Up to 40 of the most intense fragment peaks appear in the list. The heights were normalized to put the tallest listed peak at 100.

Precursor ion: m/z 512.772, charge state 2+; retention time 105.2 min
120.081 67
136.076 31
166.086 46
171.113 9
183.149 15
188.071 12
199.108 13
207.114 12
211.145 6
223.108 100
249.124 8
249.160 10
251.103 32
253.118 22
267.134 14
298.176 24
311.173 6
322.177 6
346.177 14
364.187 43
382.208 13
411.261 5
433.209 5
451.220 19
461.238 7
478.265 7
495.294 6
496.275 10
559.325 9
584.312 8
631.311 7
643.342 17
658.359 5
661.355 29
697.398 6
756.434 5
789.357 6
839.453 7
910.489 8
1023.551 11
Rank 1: SYLPISPTF - very strong, 99%
Modifications: none
Elemental formula: C50H73N9O14
Theoretical neutral mass: 1023.5277 Da
Share of listed intensity explained: 76%
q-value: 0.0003
Source protein: Solute carrier family 23 member 2 (SLC23A2, Q9UGH3)
Position in protein: 617-625
Fragment matches:
120.081 67 imm. F
136.076 31 imm. Y
166.086 46 y1
171.113 9 int. PT-CO
183.149 15 int. LP-CO
188.071 12 ?
199.108 13 int. PT
207.114 12 ?
211.145 6 int. LP
223.108 100 a2
249.124 8 y2-H2O
249.160 10 ?
251.103 32 b2
253.118 22 ?
267.134 14 y2
298.176 24 int. PIS
311.173 6 ?
322.177 6 ?
346.177 14 b3-H2O
364.187 43 b3
382.208 13 ?
411.261 5 int. LPIS
433.209 5 y4-H2O
451.220 19 y4
461.238 7 b4
478.265 7 ?
495.294 6 ?
496.275 10 int. PISPT
559.325 9 ?
584.312 8 ?
631.311 7 ?
643.342 17 b6-H2O
658.359 5 ?
661.355 29 b6
697.398 6 ?
756.434 5 y7-H2O
789.357 6 ?
839.453 7 ?
910.489 8 ?
1023.551 11 ?

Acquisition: Taxon: Homo sapiens. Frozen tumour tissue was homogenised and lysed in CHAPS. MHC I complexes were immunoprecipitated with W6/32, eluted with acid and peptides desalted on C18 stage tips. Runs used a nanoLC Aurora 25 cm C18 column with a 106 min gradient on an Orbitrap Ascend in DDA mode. Recorded for this sample: material: primary tumor tissue (colon); clinical group: colorectal adenocarcinoma; extract: HLA class I peptides (W6/32 immunoprecipitation). Keep in mind that nobody digested this sample with a protease before measuring it. The instrument used was Orbitrap Ascend.